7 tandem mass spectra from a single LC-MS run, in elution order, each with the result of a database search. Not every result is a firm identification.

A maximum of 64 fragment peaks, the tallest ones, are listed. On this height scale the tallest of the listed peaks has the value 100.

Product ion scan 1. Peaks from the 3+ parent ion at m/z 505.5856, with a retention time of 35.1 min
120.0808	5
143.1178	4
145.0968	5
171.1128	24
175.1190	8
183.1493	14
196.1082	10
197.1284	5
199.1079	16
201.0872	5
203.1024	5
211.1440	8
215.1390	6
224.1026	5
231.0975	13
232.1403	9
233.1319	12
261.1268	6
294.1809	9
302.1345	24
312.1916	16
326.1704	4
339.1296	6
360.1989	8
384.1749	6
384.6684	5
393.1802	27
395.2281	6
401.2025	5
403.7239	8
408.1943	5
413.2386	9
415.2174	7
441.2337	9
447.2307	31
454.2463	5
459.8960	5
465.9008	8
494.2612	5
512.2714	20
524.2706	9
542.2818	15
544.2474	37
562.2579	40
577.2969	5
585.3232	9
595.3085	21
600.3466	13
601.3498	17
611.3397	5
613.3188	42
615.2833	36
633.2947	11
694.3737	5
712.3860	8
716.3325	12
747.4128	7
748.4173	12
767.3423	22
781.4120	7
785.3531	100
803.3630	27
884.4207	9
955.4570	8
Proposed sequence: unknown

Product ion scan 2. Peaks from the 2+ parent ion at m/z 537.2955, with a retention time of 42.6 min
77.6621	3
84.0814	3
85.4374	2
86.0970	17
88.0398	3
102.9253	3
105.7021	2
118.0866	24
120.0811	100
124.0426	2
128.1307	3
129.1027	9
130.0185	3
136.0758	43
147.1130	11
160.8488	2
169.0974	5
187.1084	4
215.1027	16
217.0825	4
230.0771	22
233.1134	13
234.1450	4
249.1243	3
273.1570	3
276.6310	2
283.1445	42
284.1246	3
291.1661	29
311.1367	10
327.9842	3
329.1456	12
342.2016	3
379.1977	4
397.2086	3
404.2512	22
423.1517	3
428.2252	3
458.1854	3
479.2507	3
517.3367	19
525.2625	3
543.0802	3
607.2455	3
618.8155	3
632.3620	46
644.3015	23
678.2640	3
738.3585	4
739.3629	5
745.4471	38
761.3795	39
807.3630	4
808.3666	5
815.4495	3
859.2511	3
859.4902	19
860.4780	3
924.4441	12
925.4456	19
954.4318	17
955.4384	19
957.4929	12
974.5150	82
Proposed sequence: no peptide assigned

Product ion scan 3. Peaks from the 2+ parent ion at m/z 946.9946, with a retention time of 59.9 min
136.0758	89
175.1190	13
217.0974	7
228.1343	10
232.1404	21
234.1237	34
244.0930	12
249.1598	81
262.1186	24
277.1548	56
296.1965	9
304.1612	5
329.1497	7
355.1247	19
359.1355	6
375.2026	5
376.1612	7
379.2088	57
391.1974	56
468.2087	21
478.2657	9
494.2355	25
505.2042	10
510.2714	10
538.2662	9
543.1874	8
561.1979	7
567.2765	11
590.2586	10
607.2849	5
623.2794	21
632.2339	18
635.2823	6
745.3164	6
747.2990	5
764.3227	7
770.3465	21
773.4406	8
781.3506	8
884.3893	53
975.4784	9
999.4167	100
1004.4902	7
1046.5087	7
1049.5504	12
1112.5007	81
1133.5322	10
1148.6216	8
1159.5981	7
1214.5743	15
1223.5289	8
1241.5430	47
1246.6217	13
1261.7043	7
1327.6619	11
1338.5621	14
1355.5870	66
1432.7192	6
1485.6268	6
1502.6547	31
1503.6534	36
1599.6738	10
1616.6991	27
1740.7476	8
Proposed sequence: ITVFSVLETDEDNAVIK (low)
Interpreted peaks: 296.1965 = b3-H2O+ | 494.2355 = y9-NH3++ | 567.2765 = y10++ | 1004.4902 = y9+ | 1133.5322 = y10+ | 1246.6217 = y11+ | 1327.6619 = y12-H2O+ | 1432.7192 = y13+
Another precursor seems to contribute: YLNFNEIDNFEDFGR, 2+, precursor 946.93. Ions: 175.1190 = y1+ | 232.1404 = y2+ | 277.1548 = b2+ | 379.2088 = y3+ | 391.1974 = b3+ | 538.2662 = b4+ | 623.2794 = y5+ | 770.3465 = y6+ | 781.3506 = b6+ | 884.3893 = y7+ | 999.4167 = y8+ | 1112.5007 = y9+ | 1241.5430 = y10+ | 1355.5870 = y11+ | 1502.6547 = y12+ | 1616.6991 = y13+

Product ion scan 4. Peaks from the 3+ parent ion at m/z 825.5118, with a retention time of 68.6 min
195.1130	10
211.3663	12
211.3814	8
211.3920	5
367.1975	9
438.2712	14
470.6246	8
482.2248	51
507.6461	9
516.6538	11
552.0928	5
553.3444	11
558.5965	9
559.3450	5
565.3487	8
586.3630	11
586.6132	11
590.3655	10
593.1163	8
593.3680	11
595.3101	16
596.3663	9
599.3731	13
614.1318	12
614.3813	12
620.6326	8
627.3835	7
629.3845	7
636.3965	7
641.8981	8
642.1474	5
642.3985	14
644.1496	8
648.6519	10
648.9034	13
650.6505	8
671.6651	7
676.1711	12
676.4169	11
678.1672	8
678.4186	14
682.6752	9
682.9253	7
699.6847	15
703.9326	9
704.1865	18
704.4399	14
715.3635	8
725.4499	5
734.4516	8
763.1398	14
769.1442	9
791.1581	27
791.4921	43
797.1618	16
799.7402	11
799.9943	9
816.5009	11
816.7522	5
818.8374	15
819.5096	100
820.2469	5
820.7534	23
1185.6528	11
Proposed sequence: not identified

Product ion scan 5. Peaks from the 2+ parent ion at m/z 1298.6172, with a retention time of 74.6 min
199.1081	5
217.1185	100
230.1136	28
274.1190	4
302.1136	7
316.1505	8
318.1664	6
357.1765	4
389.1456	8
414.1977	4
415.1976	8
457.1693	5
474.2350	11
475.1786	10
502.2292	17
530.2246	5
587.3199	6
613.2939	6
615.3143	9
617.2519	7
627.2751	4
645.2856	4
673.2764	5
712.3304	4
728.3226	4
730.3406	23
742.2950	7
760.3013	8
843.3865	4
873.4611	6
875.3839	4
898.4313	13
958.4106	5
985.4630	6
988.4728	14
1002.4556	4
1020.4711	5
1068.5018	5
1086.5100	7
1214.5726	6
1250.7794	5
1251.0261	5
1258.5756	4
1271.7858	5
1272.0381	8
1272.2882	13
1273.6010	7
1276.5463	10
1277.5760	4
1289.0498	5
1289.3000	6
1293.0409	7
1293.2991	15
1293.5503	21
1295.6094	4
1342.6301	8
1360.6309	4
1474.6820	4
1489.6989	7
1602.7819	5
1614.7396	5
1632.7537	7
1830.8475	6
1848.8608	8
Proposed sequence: no peptide assigned

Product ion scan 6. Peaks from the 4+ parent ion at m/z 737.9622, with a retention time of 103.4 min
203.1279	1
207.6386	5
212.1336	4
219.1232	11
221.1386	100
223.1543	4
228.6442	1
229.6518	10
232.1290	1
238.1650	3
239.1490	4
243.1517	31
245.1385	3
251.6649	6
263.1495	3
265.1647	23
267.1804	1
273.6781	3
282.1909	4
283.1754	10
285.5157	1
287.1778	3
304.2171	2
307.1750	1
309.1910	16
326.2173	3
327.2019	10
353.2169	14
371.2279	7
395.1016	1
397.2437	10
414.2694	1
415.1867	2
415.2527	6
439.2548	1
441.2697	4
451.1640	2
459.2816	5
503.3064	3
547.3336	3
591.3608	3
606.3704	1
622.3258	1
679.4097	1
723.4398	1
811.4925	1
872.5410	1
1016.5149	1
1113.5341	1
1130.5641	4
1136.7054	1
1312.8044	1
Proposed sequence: not identified

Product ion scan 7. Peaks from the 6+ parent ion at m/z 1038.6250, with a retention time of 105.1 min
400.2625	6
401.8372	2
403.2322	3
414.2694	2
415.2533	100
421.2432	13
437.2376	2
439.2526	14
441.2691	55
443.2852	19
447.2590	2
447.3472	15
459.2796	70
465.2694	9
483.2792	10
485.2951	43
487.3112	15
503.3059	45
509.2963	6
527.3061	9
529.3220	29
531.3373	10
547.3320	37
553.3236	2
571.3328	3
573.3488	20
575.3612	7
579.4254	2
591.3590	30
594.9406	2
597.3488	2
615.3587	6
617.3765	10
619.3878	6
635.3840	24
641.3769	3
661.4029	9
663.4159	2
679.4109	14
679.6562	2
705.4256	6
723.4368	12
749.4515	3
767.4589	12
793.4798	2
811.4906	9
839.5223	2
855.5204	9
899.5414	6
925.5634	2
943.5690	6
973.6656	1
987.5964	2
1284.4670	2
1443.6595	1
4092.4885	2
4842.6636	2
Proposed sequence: no confident match

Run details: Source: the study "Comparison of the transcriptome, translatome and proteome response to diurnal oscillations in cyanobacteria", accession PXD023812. The sample was sourced from Synechocystis sp. PCC 6803 substr. GT-I. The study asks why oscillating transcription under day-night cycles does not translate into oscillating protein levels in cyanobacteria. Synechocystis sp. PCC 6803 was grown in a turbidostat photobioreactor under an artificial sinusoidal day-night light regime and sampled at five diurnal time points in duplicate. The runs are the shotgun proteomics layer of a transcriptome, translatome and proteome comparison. Recorded for this sample: strain: PCC 6803 substrain GT-I; material: cells; medium: BG-11; setting: turbidostat photobioreactor, artificial day-night light regime, 7% CO2. Protease for the digest: trypsin. Instrument = Q Exactive HF; fragmentation = HCD.